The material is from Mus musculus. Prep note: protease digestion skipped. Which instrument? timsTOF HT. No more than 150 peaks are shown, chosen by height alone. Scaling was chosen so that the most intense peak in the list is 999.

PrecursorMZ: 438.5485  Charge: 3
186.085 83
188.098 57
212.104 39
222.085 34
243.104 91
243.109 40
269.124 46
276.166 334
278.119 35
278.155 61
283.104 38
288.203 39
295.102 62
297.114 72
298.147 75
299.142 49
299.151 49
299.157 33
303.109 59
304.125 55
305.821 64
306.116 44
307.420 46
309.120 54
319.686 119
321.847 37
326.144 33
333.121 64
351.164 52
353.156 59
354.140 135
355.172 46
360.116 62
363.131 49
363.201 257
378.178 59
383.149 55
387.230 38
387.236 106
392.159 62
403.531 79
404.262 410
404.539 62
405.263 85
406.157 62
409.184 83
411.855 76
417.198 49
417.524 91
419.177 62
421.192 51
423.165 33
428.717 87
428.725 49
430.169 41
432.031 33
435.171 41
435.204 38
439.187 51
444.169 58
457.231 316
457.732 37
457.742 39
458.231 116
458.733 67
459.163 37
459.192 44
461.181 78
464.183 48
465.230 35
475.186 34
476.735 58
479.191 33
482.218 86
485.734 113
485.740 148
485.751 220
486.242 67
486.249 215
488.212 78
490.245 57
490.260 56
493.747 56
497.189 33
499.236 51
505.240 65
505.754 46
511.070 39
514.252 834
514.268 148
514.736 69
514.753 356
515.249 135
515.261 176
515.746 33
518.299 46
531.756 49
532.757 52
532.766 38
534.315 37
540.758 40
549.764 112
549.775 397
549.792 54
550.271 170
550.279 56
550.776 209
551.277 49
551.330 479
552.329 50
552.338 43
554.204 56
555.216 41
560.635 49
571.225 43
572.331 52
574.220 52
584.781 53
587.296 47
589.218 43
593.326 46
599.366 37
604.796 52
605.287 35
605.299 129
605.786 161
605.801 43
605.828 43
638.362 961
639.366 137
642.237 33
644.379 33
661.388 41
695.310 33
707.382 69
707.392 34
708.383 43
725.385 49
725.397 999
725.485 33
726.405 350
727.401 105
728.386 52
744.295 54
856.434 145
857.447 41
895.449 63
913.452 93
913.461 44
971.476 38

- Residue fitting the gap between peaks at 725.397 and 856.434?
  The gap amounts to 131.037; the matching residue is methionine (M) at residue mass 131.040.

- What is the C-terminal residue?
  Arginine, i.e. R.

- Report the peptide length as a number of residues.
  13 residues.

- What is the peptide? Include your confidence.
  #1 SQAGGGMSSFKTR: 99%

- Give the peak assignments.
  276.166 y2, 404.262 y3, 551.330 y4, 638.362 y5, 319.686 y5^2, 725.397 y6, 363.201 y6^2, 856.434 y7, 428.717 y7^2, 913.452 y8, 457.231 y8^2, 485.740 y9^2, 514.252 y10^2, 549.775 y11^2, 387.236 y3-NH3, 707.382 y6-H2O, 895.449 y8-H2O, 476.735 y9-H2O^2, 505.240 y10-H2O^2, 540.758 y11-H2O^2, 604.796 y12-H2O^2, 605.287 y12-NH3^2, 269.124 b3-H2O, 326.144 b4-H2O, 571.225 b7-H2O, 186.085 internal AGG, 243.109 internal AGGG, 303.109 internal GGGM, 333.121 internal GGMS, 363.131 internal GMSS, 405.263 y3 iso1, 457.732 y8^2 iso1, 486.242 y9^2 iso1, 514.753 y10^2 iso1, 550.279 y11^2 iso1, 552.329 y4 iso1, 552.338 y4 iso1, 639.366 y5 iso1, 708.383 y6-H2O iso1, 726.405 y6 iso1